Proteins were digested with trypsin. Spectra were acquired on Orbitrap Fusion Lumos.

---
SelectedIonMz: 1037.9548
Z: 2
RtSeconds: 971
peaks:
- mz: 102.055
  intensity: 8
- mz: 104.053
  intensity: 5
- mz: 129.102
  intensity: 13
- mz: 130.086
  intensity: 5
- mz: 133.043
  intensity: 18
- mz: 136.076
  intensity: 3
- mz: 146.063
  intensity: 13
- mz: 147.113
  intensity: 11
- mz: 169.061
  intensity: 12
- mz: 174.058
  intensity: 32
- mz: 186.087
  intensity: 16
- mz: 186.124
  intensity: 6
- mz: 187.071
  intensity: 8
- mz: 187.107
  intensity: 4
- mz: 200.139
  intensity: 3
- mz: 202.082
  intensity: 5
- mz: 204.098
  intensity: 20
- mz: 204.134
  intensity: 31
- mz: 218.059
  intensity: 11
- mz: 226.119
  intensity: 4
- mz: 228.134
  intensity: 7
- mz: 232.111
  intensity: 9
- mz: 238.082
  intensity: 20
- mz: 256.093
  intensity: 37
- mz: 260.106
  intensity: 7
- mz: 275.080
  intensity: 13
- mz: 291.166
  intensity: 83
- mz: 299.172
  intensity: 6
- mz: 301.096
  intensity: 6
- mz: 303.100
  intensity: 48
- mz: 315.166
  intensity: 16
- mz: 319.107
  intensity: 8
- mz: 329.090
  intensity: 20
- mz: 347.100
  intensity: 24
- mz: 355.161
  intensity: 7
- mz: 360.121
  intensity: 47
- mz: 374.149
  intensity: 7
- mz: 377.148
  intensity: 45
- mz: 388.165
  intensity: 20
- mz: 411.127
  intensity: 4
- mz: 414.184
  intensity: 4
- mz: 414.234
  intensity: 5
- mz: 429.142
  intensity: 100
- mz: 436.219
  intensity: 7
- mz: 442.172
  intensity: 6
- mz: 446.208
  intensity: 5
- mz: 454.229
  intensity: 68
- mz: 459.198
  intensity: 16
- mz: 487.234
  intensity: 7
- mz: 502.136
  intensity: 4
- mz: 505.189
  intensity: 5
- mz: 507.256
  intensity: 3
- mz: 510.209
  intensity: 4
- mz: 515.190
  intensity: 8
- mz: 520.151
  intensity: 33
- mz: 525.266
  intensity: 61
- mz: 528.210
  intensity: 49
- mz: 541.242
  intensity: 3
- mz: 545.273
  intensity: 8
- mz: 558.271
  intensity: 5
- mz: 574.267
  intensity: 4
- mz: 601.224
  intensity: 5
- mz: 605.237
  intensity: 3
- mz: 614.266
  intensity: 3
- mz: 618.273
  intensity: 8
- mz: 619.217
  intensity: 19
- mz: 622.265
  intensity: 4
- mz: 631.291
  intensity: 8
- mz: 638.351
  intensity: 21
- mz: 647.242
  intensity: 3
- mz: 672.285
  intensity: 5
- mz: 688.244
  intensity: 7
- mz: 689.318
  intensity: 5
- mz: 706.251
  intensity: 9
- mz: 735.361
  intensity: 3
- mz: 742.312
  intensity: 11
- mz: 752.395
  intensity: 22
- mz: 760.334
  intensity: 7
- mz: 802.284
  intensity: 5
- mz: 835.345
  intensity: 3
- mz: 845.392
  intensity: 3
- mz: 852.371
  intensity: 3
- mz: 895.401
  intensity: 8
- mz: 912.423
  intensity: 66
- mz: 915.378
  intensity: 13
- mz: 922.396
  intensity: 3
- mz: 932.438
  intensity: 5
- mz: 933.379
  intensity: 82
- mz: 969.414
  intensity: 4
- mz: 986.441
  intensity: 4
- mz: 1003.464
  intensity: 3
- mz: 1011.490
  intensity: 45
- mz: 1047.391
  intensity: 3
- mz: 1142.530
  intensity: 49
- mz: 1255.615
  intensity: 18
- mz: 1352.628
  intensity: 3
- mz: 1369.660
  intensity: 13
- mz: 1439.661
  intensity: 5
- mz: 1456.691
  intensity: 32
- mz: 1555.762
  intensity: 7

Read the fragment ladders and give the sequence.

Precursor at m/z 1037.9548 and 2+, hence neutral mass 2073.895 Da.

Starting from water plus a proton (19.018), the y series reads from the C-terminus:
y1 147.113: +128.095 = K
y2 204.134: +57.021 = G
y3 291.166: +87.032 = S
y4 454.229: +163.063 = Y
y5 525.266: +71.037 = A
y6 638.351: +113.085 = L/I
y7 752.395: +114.044 = N
y8 912.423: +160.028 = C(+57.02)
y9 1011.490: +99.067 = V
y10 1142.530: +131.040 = M
y11 1255.615: +113.085 = L/I
y12 1369.660: +114.045 = N
y13 1456.691: +87.031 = S
y14 1555.762: +99.071 = V
The last y ion falls 519.14 short of MH+, which corresponds to an open gap

b-ion series, N-terminus onward, starting at 1.007 (a proton):
b1 174.058: +173.051 = M with the terminal +42.01
b2 303.100: +129.042 = E
b3 360.121: +57.021 = G
b4 520.151: +160.030 = C(+57.02)
b5 619.217: +99.066 = V
b6 706.251: +87.034 = S
b8 933.379: +227.128 = a gap that may be A + R, or L/I + N, or Q + V (this step gives no order)

It matches [Acetyl]-MEGC[Carbamidomethyl]VSNLMVC[Carbamidomethyl]NLAYSGK, which is 2073.899 Da by calculation. The steps do not tell L from I, so the letters chosen there are not shown by the ladders.

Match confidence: 99%
What each peak is:
ion	m/z
y1	147.113
y2	204.134
y3	291.166
y4	454.229
y5	525.266
y6	638.351
y7	752.395
y8	912.423
y9	1011.490
y10	1142.530
y11	1255.615
y12	1369.660
y13	1456.691
y14	1555.762
b1	174.058
b2	303.100
b3	360.121
b4	520.151
b5	619.217
b6	706.251
b8	933.379
y1-H2O	129.102
y1-NH3	130.086
y2-H2O	186.124
y2-NH3	187.107
y4-H2O	436.219
y5-H2O	507.256
y7-NH3	735.361
y8-NH3	895.401
y12-NH3	1352.628
y13-NH3	1439.661
b4-H2O	502.136
b6-H2O	688.244
b7-H2O	802.284
b9-NH3	1047.391
a1	146.063
internal EG-H2O	169.061
internal EG	187.071
internal NL-CO	200.139
internal SN	202.082
internal GC[Carbamidomethyl]	218.059
internal NL	228.134
internal C[Carbamidomethyl]V-CO	232.111
internal C[Carbamidomethyl]V	260.106
internal C[Carbamidomethyl]N	275.080
internal NLA	299.172
internal SNL	315.166
internal EGC[Carbamidomethyl]-H2O	329.090
internal EGC[Carbamidomethyl]	347.100
internal VC[Carbamidomethyl]N	374.149
internal C[Carbamidomethyl]NL	388.165
internal VSNL	414.234
internal SNLM	446.208
internal C[Carbamidomethyl]NLA	459.198
internal VC[Carbamidomethyl]NL	487.234
internal MVC[Carbamidomethyl]N	505.189
immonium E	102.055
immonium M	104.053
immonium C(cam)	133.043
immonium Y	136.076